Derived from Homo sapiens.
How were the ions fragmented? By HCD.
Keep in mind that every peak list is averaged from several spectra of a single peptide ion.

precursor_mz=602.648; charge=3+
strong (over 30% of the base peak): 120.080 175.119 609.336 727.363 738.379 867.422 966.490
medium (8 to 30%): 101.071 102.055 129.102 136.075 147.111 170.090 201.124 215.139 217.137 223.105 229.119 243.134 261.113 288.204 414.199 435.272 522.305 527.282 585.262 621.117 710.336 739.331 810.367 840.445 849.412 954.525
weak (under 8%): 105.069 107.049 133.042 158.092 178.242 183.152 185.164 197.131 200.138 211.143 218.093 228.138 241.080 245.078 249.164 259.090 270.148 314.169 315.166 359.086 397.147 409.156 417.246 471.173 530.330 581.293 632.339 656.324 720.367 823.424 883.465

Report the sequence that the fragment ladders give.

A neutral mass of 1804.922 Da follows from the precursor at m/z 602.648 with charge 3+.

y ions read from the C-terminal end; the starting point is water plus a proton (19.018):
y1 175.119: +156.101 = R
y2 288.204: +113.085 = L/I
y3 435.272: +147.068 = F
y4 522.305: +87.033 = S
y5 609.336: +87.031 = S
y6 738.379: +129.043 = E
y7 867.422: +129.043 = E
y8 966.490: +99.068 = V
Intact peptide (MH+) less the final y ion: 839.44 = residues left unassigned

b ladder from the N-terminus, baseline proton = 1.007:
b2 243.134: +242.127 = a gap that may be E + L/I, or K + N (this step gives no order)
b3 314.169: +71.035 = A
b5 527.282: +213.113 = a gap that may be G + R, or N + V (this step gives no order)
b6 656.324: +129.042 = E
b7 727.363: +71.039 = A
b8 840.445: +113.082 = L/I

The steps fix [242.127]A[213.113]EALVEESSFLR, where a mass stands for residues that they leave open. L = Leu or Ile.

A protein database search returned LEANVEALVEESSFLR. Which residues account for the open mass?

- LE: calculated 242.127, observed 242.127
- NV: calculated 213.111, observed 213.113
The whole peptide comes to 1804.921 Da, against 1804.922 measured.

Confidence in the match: almost certain
Explained peaks: E immonium at 102.055, F immonium at 120.080, y(1)-NH3 at 158.092, y(1) at 175.119, internal-VE-CO at 201.124, a(2) at 215.139, internal-VE at 229.119, internal-EE-H2O at 241.080, b(2) at 243.134, internal-EE at 259.090, y(2) at 288.204, b(3) at 314.169, internal-EANV at 414.199, y(3) at 435.272, y(4) at 522.305, b(5) at 527.282, y(5) at 609.336, b(6) at 656.324, b(7)-NH3 at 710.336, y(6)-H2O at 720.367, b(7) at 727.363, y(6) at 738.379, b(8)-NH3 at 823.424, b(8) at 840.445, y(7)-H2O at 849.412, y(7) at 867.422, y(8) at 966.490